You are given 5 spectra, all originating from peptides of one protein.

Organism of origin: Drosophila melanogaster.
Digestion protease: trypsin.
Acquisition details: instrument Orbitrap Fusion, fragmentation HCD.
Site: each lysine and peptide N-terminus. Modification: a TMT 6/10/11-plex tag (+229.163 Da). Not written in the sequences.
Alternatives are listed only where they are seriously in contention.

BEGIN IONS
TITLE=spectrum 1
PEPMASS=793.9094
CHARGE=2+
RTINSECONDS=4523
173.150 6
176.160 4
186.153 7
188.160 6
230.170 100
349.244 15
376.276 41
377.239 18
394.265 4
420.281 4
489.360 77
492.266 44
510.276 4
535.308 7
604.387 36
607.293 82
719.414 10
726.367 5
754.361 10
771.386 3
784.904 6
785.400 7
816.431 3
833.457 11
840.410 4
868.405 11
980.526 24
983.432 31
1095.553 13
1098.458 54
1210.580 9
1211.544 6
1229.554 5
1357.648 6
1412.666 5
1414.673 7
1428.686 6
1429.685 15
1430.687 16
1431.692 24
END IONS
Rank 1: FDDFNDDLK
Reliability: 0.99
Competing matches: none close
Peaks accounted for:
ion	m/z
intact tag	230.170
a(1)	349.244
y(1)	376.276
b(1)	377.239
y(2)	489.360
b(2)	492.266
y(3)	604.387
b(3)	607.293
y(4)	719.414
a(4)	726.367
b(4)	754.361
prec-H2O(2+)	784.904
prec-NH3(2+)	785.400
y(5)-NH3	816.431
y(5)	833.457
a(5)	840.410
b(5)	868.405
y(6)	980.526
b(6)	983.432
y(7)	1095.553
b(7)	1098.458
y(8)	1210.580
b(8)	1211.544

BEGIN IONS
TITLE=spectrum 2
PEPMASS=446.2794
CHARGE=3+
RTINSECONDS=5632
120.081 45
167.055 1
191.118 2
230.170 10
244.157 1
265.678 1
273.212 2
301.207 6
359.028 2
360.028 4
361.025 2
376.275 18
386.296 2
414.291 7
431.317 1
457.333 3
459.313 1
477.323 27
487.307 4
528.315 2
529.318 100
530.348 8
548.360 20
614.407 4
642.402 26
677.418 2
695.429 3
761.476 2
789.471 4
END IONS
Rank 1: ALDIFATK
Reliability: 0.99
Competing matches: none close
Peaks accounted for:
ion	m/z
F immonium	120.081
intact tag	230.170
y(3)-H2O(2+)	265.678
a(1)	273.212
b(1)	301.207
y(1)	376.275
a(2)	386.296
b(2)	414.291
y(2)-H2O	459.313
y(2)	477.323
b(3)	529.318
y(3)-H2O	530.348
y(3)	548.360
a(4)	614.407
b(4)	642.402
y(4)-H2O	677.418
y(4)	695.429
a(5)	761.476
b(5)	789.471

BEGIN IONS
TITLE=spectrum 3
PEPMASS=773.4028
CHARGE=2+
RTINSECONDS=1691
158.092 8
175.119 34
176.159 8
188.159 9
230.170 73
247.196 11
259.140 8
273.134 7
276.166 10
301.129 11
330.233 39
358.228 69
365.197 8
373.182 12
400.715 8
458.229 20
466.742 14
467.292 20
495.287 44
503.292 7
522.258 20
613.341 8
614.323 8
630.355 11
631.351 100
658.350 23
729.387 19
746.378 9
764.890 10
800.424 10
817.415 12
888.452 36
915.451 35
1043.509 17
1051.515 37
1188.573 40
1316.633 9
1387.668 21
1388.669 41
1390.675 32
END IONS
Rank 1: QHYAADQINTR
Reliability: 0.99
Competing matches: none close
Peaks accounted for:
ion	m/z
y(1)-NH3	158.092
y(1)	175.119
intact tag	230.170
y(2)-NH3	259.140
internal-HY-CO	273.134
y(2)	276.166
internal-HY	301.129
a(1)	330.233
b(1)	358.228
y(3)-NH3	373.182
b(5)(2+)	400.715
b(6)(2+)	458.229
a(2)	467.292
b(2)	495.287
y(4)	503.292
b(7)(2+)	522.258
y(5)-H2O	613.341
y(5)-NH3	614.323
a(3)	630.355
y(5)	631.351
b(3)	658.350
b(4)	729.387
y(6)	746.378
prec-NH3(2+)	764.890
b(5)	800.424
y(7)	817.415
y(8)	888.452
b(6)	915.451
b(7)	1043.509
y(9)	1051.515
y(10)	1188.573

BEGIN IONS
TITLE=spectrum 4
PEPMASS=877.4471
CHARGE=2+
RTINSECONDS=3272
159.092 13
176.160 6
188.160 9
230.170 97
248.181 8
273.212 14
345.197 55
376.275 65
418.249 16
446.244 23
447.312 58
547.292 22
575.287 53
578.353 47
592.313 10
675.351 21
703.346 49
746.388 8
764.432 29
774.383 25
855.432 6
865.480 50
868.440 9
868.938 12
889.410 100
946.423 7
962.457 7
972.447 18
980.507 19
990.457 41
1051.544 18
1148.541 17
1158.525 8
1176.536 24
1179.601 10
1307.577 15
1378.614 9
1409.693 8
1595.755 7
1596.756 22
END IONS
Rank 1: DTEQADTWMAK
Reliability: 0.99
Competing matches: none close
Peaks accounted for:
ion	m/z
W immonium	159.092
intact tag	230.170
b(1)	345.197
y(1)	376.275
a(2)	418.249
b(2)	446.244
y(2)	447.312
a(3)	547.292
b(3)	575.287
y(3)	578.353
a(4)	675.351
b(4)	703.346
a(5)	746.388
y(4)	764.432
b(5)	774.383
y(5)	865.480
prec-H2O(2+)	868.440
prec-NH3(2+)	868.938
b(6)	889.410
a(7)	962.457
b(7)-H2O	972.447
y(6)	980.507
b(7)	990.457
y(7)	1051.544
a(8)	1148.541
b(8)-H2O	1158.525
b(8)	1176.536
y(8)	1179.601
b(9)	1307.577
b(10)	1378.614
y(10)	1409.693

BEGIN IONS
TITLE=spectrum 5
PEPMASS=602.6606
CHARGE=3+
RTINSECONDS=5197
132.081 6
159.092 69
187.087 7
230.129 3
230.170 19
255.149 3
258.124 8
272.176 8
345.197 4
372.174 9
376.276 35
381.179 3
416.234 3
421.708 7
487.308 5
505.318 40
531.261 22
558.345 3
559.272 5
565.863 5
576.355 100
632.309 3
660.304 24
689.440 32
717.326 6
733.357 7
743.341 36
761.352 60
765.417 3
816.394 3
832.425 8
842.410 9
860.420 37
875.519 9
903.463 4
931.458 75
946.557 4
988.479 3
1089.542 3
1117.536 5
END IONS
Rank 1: DADETVAWIAEK
Reliability: 0.99
Competing matches: none close
Peaks accounted for:
ion	m/z
W immonium	159.092
internal-AW-CO	230.129
intact tag	230.170
internal-AW	258.124
b(1)	345.197
y(1)	376.276
b(2)	416.234
y(2)-H2O	487.308
y(2)	505.318
b(3)	531.261
y(3)-H2O	558.345
y(3)	576.355
a(4)	632.309
b(4)	660.304
y(4)	689.440
a(5)	733.357
b(5)-H2O	743.341
b(5)	761.352
a(6)	832.425
b(6)-H2O	842.410
b(6)	860.420
y(5)	875.519
a(7)	903.463
b(7)	931.458
y(6)	946.557
a(8)	1089.542
b(8)	1117.536

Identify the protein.
Spectrin alpha chain (alpha-Spec, P13395).